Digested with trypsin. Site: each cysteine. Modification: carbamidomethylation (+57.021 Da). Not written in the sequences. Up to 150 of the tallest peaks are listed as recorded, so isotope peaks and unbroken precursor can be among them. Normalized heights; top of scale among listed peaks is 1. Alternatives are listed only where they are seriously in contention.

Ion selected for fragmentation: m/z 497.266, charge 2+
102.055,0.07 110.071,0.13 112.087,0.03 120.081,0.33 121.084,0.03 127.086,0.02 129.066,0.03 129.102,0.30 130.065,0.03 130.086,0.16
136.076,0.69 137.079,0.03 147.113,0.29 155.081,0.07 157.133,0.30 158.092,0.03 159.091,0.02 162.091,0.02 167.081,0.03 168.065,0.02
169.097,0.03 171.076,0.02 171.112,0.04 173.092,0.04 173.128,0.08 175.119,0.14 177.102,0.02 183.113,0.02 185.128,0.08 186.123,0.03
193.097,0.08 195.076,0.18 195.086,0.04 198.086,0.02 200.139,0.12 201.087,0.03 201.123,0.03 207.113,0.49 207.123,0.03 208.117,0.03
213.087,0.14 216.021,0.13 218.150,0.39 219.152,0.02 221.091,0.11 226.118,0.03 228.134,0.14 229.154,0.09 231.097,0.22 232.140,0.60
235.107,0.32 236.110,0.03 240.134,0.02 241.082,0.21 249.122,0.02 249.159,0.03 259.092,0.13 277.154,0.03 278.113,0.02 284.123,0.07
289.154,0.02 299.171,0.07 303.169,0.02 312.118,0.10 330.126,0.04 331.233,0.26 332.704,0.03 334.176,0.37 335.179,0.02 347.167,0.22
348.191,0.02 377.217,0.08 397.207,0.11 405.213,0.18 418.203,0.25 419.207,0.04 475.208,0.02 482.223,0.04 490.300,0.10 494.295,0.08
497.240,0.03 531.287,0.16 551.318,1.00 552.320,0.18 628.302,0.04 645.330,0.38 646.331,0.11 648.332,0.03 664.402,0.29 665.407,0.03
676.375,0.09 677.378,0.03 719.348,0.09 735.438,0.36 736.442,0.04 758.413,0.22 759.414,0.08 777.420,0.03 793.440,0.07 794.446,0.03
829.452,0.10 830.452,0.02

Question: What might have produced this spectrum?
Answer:
1. EEAIGYLAK, very strong, 99%

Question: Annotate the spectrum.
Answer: 147.11 -> y1, 218.15 -> y2, 331.23 -> y3, 494.30 -> y4, 551.32 -> y5, 664.40 -> y6, 332.70 -> y6++, 735.44 -> y7, 259.09 -> b2, 330.13 -> b3, 129.10 -> y1-H2O, 130.09 -> y1-NH3, 200.14 -> y2-H2O, 201.12 -> y2-NH3, 241.08 -> b2-H2O, 312.12 -> b3-H2O, 482.22 -> b5-H2O, 102.06 -> a1, 231.10 -> a2, 334.18 -> int. IGY, 348.19 -> int. YLA, 405.21 -> int. AIGY, 136.08 -> Y immonium, 137.08 -> Y immonium isotope, 219.15 -> y2 isotope, 335.18 -> int. IGY isotope, 552.32 -> y5 isotope, 665.41 -> y6 isotope, 736.44 -> y7 isotope